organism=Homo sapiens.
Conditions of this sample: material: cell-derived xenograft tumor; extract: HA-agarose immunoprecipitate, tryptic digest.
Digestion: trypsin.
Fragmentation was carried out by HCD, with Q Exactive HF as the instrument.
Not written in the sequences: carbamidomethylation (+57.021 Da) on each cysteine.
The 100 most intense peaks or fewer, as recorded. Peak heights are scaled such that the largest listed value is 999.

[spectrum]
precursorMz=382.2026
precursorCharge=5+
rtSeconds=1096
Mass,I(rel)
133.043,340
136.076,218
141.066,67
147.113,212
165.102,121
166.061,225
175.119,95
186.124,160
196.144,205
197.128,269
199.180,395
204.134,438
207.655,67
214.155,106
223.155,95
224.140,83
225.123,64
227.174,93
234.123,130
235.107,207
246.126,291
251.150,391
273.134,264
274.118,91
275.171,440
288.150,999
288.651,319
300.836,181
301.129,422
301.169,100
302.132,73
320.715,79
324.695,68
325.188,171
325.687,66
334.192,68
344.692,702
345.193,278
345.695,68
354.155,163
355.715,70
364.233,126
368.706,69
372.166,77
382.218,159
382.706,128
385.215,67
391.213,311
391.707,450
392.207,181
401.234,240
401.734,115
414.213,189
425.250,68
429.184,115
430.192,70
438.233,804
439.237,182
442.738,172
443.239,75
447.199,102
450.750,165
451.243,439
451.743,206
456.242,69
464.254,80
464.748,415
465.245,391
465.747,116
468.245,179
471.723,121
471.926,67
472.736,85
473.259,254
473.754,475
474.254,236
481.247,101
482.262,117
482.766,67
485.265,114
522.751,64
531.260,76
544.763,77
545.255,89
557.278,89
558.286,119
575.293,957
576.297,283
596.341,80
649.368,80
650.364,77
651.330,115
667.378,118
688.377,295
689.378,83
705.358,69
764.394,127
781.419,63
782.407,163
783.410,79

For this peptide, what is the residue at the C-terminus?
K = lysine.

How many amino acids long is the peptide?
Its length is 16 residues.

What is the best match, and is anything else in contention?
QLKDKADFCIIHYAGK (99%)

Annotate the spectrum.
133.04 = imm. C(cam), 136.08 = imm. Y, 147.11 = y1+, 186.12 = y2-H2O+, 199.18 = int II-CO, 204.13 = y2+, 214.16 = a2+, 223.16 = int IH-CO, 224.14 = b2-H2O+, 225.12 = b2-NH3+, 227.17 = int II, 235.11 = int YA, 251.15 = int IH, 273.13 = int HY-CO, 275.17 = y3+, 288.15 = y5++, 288.65 = y5++ isotope, 301.13 = int HY, 302.13 = int HY isotope, 334.19 = b6-NH3++, 344.69 = y6++, 345.19 = y6++ isotope, 345.70 = y6++ 2nd isotope, 364.23 = int IIH, 372.17 = int HYA, 391.21 = b7-H2O++, 391.71 = b7-NH3++, 392.21 = b7-NH3++ isotope, 401.23 = y7++, 401.73 = y7++ isotope, 414.21 = int IHY, 429.18 = int HYAG, 430.19 = int DKAD, 438.23 = y4+, 439.24 = y4+ isotope, 464.75 = b8-H2O++, 468.25 = b4-NH3+, 472.74 = y8-NH3++, 473.75 = b8++, 474.25 = b8++ isotope, 481.25 = y8++, 544.76 = b9-H2O++, 545.26 = b9-NH3++, 575.29 = y5+, 576.30 = y5+ isotope, 596.34 = b5-NH3+, 667.38 = b6-NH3+, 688.38 = y6+, 689.38 = y6+ isotope, 781.42 = b7-H2O+, 782.41 = b7-NH3+, 783.41 = b7-NH3+ isotope

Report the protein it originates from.
Myosin-10 (MYH10, P35580), residues 568 to 583; it is shared, with other genes numbering 1.